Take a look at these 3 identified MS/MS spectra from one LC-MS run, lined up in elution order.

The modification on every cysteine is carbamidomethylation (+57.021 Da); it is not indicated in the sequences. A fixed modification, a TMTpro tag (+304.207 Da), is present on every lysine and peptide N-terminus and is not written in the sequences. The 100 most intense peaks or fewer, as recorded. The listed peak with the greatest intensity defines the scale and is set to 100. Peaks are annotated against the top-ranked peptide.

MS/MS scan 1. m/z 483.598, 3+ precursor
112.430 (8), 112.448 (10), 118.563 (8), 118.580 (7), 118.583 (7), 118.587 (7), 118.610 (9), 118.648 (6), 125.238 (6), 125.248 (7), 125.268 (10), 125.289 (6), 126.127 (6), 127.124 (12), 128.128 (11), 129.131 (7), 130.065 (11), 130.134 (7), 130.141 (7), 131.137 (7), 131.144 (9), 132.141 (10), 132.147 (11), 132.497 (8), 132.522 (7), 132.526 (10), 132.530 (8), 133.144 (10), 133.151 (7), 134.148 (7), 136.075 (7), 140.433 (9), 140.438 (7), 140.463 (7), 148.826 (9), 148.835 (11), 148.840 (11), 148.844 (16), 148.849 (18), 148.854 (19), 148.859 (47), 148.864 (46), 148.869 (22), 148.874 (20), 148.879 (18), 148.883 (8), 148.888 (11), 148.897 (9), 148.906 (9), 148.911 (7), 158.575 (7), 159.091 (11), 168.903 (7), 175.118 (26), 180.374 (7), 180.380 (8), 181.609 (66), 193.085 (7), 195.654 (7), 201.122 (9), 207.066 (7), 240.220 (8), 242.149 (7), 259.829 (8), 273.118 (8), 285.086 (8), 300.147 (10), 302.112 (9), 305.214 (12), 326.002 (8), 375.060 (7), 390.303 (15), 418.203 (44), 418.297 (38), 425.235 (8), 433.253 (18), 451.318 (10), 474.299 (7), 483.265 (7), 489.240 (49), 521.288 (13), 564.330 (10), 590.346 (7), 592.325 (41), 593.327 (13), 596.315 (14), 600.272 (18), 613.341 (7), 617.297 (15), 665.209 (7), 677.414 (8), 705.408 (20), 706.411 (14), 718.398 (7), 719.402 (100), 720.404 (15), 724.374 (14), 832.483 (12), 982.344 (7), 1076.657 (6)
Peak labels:
175.118  y1 +R
418.203  y4 +GAD
489.240  y5 +A
617.297  y6 +Q
418.297  b1 +I
719.402  b3 +WD
832.483  b4 +L
273.118  y2-NH3
600.272  y6-NH3
300.147  y6-H2O(2+)
390.303  a1
159.091  imm W
305.214  tag ion
126.127  reporter ion
127.124  reporter ion
128.128  reporter ion
129.131  reporter ion
130.134  reporter ion
130.141  reporter ion
131.137  reporter ion
131.144  reporter ion
132.141  reporter ion
132.147  reporter ion
133.144  reporter ion
133.151  reporter ion
134.148  reporter ion
720.404  b3 13C
Best hit: IWDLQAGADR - 0.99
Chemical formula: C58[13C]7H102N16[15N]2O19 | Calculated mass: 1447.7744 Da | Share of listed intensity explained: 36% | Source protein: Coronin-7 (CORO7, P57737) | Position in protein: 621-630 | Neutral mass: 1447.772 Da

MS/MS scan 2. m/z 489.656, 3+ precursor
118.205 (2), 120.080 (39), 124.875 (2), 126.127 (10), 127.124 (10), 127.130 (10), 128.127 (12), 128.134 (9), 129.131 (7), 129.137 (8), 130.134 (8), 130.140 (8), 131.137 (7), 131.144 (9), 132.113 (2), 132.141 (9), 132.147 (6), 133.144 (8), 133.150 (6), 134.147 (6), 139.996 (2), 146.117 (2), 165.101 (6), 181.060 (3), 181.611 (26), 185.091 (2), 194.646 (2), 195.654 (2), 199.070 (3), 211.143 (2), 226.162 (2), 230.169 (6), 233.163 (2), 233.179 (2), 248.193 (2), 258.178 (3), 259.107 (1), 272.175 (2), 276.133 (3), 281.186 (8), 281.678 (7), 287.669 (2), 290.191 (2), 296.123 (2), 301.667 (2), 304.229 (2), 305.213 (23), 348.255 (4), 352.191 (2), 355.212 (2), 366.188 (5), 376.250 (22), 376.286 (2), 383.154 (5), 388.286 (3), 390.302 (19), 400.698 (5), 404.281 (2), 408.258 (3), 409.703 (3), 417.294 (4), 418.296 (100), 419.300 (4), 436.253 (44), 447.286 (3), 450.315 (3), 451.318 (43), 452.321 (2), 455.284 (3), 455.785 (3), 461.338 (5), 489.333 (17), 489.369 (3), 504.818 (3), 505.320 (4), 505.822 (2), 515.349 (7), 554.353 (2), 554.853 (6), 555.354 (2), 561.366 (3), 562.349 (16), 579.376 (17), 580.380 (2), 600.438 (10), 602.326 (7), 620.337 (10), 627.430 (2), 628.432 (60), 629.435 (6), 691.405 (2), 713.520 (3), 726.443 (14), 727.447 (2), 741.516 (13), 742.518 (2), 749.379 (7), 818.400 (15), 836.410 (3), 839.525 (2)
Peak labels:
451.318  y1 +K
226.162  y1(2+)
579.376  y2 +Q
290.191  y2(2+)
726.443  y3 +F
839.525  y4 +I
418.296  b1 +I
515.349  b2 +P
628.432  b3 +L
741.516  b4 +I
561.366  y2-H2O
562.349  y2-NH3
281.678  y2-NH3(2+)
355.212  y3-NH3(2+)
390.302  a1
600.438  a3
713.520  a4
211.143  int. PL
276.133  int. FQ
120.080  imm F
305.213  tag ion
126.127  reporter ion
127.124  reporter ion
127.130  reporter ion
128.127  reporter ion
128.134  reporter ion
129.131  reporter ion
129.137  reporter ion
130.134  reporter ion
130.140  reporter ion
131.137  reporter ion
131.144  reporter ion
132.141  reporter ion
132.147  reporter ion
133.144  reporter ion
133.150  reporter ion
134.147  reporter ion
419.300  b1 13C
452.321  y1 13C
580.380  y2 13C
629.435  b3 13C
727.447  y3 13C
742.518  b4 13C
Best hit: IPLIFQK - 0.99
Chemical formula: C59[13C]14H121N11[15N]4O15 | Calculated mass: 1465.9518 Da | Share of listed intensity explained: 65% | Source protein: Rho GTPase-activating protein 18 (ARHGAP18, Q8N392) | Position in protein: 342-348 | Neutral mass: 1465.946 Da

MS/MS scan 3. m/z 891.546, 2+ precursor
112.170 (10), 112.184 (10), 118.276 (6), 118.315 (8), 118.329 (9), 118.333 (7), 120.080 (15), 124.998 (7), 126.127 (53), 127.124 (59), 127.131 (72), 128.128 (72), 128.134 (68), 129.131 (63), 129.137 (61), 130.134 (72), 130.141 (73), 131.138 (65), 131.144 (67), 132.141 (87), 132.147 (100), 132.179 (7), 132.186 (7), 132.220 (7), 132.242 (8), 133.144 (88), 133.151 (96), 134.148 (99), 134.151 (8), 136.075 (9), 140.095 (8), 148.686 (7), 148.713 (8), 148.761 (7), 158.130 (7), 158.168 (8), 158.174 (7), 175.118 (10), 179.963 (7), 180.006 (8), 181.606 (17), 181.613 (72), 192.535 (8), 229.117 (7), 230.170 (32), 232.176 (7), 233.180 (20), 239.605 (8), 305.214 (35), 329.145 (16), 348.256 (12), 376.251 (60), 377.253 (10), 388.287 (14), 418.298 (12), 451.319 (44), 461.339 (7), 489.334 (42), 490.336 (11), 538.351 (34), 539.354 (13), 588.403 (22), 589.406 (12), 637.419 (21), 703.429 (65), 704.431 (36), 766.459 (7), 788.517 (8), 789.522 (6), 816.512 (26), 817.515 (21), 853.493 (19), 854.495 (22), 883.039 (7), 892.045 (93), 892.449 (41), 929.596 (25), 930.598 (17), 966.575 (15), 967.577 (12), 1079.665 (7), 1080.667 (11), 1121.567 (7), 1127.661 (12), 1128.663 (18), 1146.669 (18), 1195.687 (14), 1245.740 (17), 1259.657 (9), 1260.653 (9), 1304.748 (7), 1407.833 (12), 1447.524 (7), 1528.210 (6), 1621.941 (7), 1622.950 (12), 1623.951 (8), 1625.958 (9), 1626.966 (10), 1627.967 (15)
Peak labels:
451.319  y1 +K
538.351  y2 +S
637.419  y3 +V
766.459  y4 +E
853.493  y5 +S
966.575  y6 +L
1079.665  y7 +I
376.251  b1 +A
489.334  b2 +L
588.403  b3 +V
703.429  b4 +D
816.512  b5 +I
929.596  b6 +L
1127.661  b8-H2O
348.256  a1
461.339  a2
788.517  a5
883.039  parent-NH3(2+)
305.214  tag ion
126.127  reporter ion
127.124  reporter ion
127.131  reporter ion
128.128  reporter ion
128.134  reporter ion
129.131  reporter ion
129.137  reporter ion
130.134  reporter ion
130.141  reporter ion
131.138  reporter ion
131.144  reporter ion
132.141  reporter ion
132.147  reporter ion
133.144  reporter ion
133.151  reporter ion
134.148  reporter ion
134.151  reporter ion
377.253  b1 13C
490.336  b2 13C
539.354  y2 13C
589.406  b3 13C
704.431  b4 13C
789.522  a5 13C
817.515  b5 13C
930.598  b6 13C
967.577  y6 13C
Best hit: ALVDILSEVSK - 0.99
Chemical formula: C68[13C]14H142N14[15N]4O24 | Calculated mass: 1781.0795 Da | Share of listed intensity explained: 71% | Source protein: Myb-binding protein 1A (MYBBP1A, Q9BQG0) | Position in protein: 180-190 | Neutral mass: 1781.077 Da

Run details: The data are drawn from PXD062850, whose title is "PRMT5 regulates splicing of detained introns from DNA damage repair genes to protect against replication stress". Species of origin: Homo sapiens. Urea lysis, reduction and alkylation, chloroform-methanol precipitation, LysC/trypsin digestion, TMT labelling, basic pH reversed-phase fractionation (96 concatenated to 24, 12 analysed), LC-MS/MS on Orbitrap Eclipse. Experimental condition: material: Merkel cell carcinoma cells. Proteins were proteolysed with trypsin. Which instrument and fragmentation? Orbitrap Eclipse and HCD.